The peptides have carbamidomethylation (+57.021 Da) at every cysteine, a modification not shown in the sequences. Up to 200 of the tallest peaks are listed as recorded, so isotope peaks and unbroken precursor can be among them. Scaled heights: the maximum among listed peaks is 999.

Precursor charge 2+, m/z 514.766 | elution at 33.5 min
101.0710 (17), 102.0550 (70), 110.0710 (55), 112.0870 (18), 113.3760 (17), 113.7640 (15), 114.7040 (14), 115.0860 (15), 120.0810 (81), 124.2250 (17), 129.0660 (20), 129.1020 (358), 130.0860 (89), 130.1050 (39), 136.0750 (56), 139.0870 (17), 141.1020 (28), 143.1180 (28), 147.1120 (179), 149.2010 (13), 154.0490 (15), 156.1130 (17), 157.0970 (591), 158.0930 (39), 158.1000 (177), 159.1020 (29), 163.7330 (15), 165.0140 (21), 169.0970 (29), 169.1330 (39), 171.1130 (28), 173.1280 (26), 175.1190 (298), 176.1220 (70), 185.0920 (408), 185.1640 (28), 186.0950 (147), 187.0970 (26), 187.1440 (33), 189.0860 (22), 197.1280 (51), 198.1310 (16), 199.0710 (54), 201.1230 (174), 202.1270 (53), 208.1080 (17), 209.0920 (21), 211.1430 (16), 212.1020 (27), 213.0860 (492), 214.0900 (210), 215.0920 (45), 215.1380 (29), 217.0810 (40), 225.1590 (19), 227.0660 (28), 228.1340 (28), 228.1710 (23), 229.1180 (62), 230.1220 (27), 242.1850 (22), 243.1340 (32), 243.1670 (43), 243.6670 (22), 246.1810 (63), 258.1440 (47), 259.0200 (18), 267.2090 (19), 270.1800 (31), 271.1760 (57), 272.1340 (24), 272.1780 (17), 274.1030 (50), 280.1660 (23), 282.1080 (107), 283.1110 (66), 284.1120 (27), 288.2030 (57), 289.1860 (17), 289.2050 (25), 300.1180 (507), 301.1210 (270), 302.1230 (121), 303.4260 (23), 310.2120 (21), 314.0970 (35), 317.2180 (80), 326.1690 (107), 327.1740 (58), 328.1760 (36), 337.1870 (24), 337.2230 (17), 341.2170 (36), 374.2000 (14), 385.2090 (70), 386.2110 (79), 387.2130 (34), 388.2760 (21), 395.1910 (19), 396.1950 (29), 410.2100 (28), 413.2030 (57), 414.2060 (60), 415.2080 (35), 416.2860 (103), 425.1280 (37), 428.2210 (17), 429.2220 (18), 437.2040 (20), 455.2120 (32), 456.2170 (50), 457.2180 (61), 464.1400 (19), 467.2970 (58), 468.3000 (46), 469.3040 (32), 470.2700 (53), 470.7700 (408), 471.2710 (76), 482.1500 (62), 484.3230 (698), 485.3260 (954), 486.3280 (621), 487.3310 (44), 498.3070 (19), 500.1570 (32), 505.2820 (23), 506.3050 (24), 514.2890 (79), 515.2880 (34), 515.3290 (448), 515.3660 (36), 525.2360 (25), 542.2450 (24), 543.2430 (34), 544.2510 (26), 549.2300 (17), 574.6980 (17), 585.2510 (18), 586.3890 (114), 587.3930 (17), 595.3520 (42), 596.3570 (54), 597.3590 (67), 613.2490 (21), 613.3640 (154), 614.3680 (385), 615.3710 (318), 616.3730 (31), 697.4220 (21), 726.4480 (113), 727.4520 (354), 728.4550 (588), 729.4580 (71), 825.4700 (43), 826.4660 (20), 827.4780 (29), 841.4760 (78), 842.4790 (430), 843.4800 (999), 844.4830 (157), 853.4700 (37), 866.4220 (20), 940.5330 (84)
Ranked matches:
* (pyro)-QDSEGIVAVK | 90%
Modifications: cyclisation to pyroglutamate on the N-terminus
Formula: C44H73N11O17
Intensity explained: 9%
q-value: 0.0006
Precursor neutral mass: 1027.517 Da
Residues whose order the peaks leave open: Q1-D2
Identified fragments:
* 101.0710 = immonium Q
* 102.0550 = immonium E
* 129.1020 = y1-H2O
* 130.0860 = y1-NH3
* 130.1050 = y1-H2O+i
* 147.1120 = y1
* 199.0710 = a2
* 227.0660 = b2
* 228.1710 = y2-H2O
* 246.1810 = y2
* 314.0970 = b3
* 317.2180 = y3
* 416.2860 = y4
* 425.1280 = b4-H2O
* 482.1500 = b5-H2O
* 500.1570 = b5
* 585.2510 = a6
* 586.3890 = y6
* 587.3930 = y6+i
* 613.2490 = b6
* 697.4220 = y7-H2O
Likely also present: SPDLEPVLR, charge 2, m/z 513.29; its peaks: y1 175.1190, b2 185.0920, y2 288.2030, b3 300.1180, b4 413.2030, y4 484.3230, b5 542.2450, y5 613.3640, y6 726.4480, y7 841.4760

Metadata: The digestion used trypsin. Instrument = Q Exactive HF-X.